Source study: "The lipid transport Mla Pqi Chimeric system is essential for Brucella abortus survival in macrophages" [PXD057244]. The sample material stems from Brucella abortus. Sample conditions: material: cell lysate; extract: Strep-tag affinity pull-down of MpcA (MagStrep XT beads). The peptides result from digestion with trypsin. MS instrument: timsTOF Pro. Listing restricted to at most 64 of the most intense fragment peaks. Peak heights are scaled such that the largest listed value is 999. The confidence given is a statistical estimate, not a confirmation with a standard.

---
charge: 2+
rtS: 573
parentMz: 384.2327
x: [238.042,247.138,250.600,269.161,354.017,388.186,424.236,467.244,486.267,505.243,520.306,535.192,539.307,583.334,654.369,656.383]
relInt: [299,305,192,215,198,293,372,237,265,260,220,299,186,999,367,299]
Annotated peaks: 583.334 [y5]; 654.369 [y6 +A]; 467.244 [y4-NH3]
Proposed peptide: IAVATHR (confidence 0.90)
PTMs: none; Molecular formula: C33H58N12O9; Error: +7.6 ppm; Intensity explained: 32%; Organism: Brucella abortus; Neutral mass: 766.451 Da; Order not fixed by the main ion series: V3-R7